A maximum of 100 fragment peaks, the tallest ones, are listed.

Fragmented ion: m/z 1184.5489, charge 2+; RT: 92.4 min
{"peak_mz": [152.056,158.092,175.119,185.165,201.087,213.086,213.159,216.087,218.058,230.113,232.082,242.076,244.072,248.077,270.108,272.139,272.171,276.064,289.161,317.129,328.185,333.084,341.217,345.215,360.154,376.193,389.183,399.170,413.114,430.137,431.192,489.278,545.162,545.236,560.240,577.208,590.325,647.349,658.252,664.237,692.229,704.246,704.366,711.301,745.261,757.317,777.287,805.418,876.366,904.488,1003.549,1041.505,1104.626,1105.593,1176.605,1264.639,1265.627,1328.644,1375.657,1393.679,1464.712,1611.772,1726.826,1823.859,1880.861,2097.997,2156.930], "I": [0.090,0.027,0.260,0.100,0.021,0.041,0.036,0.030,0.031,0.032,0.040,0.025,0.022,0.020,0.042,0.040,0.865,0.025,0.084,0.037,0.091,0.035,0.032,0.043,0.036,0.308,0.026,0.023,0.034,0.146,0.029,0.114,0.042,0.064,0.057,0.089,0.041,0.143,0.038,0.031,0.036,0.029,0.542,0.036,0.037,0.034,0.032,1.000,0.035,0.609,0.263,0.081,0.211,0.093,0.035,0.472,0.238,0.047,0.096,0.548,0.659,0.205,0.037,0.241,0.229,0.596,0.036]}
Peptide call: VLDC(+57.02)GPDFAEC(+57.02)TVVTGGTISNR
Confidence: 99%
Monoisotopic mass: 2367.0835 Da
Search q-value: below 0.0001
Protein match: Pyruvate kinase (pyk, Q5LMG3)
Organism: Ruegeria pomeroyi
Stretches of unproven order: V1-L2, C11-T12
Assigned peaks:
175.119: y1 +R
289.161: y2 +N
376.193: y3 +S
489.278: y4 +I
590.325: y5 +T
647.349: y6 +G
704.366: y7 +G
805.418: y8 +T
904.488: y9 +V
1003.549: y10 +V
1264.639: y12 +C(+57.02)T
1393.679: y13 +E
1464.712: y14 +A
1611.772: y15 +F
1726.826: y16 +D
1823.859: y17 +P
1880.861: y18 +G
213.159: b2 +VL
328.185: b3 +D
545.236: b5 +C(+57.02)G
757.317: b7 +PD
158.092: y1-NH3
272.139: y2-NH3
1375.657: y13-H2O
185.165: a2
201.087: int AE
213.086: int PD
218.058: int C(+57.02)G
270.108: int GPD
276.064: int DC(+57.02)
333.084: int DC(+57.02)G
360.154: int PDF
430.137: int DC(+57.02)GP
431.192: int PDFA

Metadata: Organisms in this study: Alteromonas macleodii and Ruegeria pomeroyi DSS-3. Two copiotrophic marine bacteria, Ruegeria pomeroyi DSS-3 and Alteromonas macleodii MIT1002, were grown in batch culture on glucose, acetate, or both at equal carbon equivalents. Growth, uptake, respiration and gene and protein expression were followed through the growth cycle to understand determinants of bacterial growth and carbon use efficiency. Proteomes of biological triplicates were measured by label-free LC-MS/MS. Sample conditions: strain: DSS-3; material: cells; medium: glucose + acetate. Digested with trypsin. These spectra were measured on Orbitrap Fusion.